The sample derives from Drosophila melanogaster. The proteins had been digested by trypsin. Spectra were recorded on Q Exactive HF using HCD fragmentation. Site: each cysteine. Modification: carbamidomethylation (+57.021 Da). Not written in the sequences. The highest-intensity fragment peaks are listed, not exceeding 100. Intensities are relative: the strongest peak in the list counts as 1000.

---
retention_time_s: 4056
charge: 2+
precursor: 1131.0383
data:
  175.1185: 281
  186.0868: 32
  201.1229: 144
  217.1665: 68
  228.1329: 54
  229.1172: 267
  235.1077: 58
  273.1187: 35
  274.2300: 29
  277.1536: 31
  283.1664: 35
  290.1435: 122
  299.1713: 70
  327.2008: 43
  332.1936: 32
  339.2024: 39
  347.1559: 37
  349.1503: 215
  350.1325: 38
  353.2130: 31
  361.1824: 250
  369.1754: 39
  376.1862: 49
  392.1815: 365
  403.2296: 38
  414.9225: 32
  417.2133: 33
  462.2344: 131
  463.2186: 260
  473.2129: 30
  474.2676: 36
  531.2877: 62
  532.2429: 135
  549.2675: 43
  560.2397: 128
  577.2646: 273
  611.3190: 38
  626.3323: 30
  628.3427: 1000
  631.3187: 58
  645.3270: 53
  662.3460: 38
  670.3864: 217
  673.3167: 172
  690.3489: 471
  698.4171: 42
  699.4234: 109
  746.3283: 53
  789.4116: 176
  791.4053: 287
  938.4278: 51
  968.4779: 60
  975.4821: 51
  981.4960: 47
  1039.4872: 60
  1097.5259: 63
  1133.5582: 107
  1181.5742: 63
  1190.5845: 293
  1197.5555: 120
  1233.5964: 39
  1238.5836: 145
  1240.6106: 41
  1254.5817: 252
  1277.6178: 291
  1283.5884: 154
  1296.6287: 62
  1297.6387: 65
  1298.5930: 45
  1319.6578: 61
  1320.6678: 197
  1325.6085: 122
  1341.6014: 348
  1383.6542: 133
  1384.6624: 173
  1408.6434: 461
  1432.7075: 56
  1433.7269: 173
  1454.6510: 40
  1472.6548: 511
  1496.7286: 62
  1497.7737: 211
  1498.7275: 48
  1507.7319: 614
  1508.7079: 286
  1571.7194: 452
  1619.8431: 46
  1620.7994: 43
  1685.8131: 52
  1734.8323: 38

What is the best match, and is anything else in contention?
DLYANIVMSGGTTM(+15.99)YPGIADR
P(correct): 0.99

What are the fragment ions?
y6: 628.3427
y14: 1472.6548
b6: 690.3489
y14-CH4SO: 1408.6434
y15: 1571.7194
b3: 392.1815
y13: 1341.6014
y12-CH4SO: 1190.5845
y13-CH4SO: 1277.6178
y7: 791.4053
y1: 175.1185
b5: 577.2646
b2: 229.1172
b4: 463.2186
y12: 1254.5817
y3: 361.1824
int YAN: 349.1503
b7: 789.4116
b6-NH3: 673.3167
a2: 201.1229
int LYAN: 462.2344
b5-NH3: 560.2397
y2: 290.1435
y11: 1197.5555
y11-CH4SO: 1133.5582
int ANI: 299.1713
y5: 531.2877
y9: 1039.4872
int YA: 235.1077
int NI: 228.1329
y8: 938.4278
int NIV: 327.2008
y16-CH4SO: 1620.7994
a5: 549.2675
y14-H2O: 1454.6510
int PGIA: 339.2024
y6-NH3: 611.3190
a6: 662.3460
y4: 474.2676
y2-NH3: 273.1187
int AN: 186.0868
int LY: 277.1536